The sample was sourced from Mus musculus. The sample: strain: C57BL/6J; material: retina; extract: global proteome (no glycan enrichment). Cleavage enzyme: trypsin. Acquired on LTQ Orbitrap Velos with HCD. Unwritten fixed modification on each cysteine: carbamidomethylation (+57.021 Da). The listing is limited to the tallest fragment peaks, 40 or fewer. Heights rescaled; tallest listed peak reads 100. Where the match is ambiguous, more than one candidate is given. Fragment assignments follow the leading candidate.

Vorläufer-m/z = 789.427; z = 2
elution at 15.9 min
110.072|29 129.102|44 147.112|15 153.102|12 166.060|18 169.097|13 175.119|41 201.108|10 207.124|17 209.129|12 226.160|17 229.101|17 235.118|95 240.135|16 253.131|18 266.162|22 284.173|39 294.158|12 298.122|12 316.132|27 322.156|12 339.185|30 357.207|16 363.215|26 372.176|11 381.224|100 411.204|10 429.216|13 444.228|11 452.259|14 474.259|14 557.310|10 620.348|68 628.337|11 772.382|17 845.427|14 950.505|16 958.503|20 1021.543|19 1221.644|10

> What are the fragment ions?
147.112 (y1) | 284.173 (y2) | 381.224 (y3) | 452.259 (y4) | 620.348 (y6) | 950.505 (y10) | 1021.543 (y11) | 1221.644 (y13) | 444.228 (b4) | 557.310 (b5) | 958.503 (b10) | 129.102 (y1-18) | 266.162 (y2-18) | 363.215 (y3-18) | 209.129 (b2-17) | 339.185 (b3-18) | 169.097 (int(PA)) | 207.124 (int(PH-28)) | 229.101 (int(PM)) | 235.118 (int(PH)) | 240.135 (int(PAA)) | 298.122 (int(PMS-18)) | 316.132 (int(PMS)) | 429.216 (int(PMSL)) | 110.072 (imm(H))

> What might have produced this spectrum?
KPMSLASGSVPAAPHK (prob. 0.99)

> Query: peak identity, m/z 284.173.
m/z 284.173, ion y2, the last 2 residues (HK), charge 1+.

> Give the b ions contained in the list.
b4, b5 and b10.

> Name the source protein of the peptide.
Microtubule-associated protein 4 (Map4, P27546), residues 710 to 725.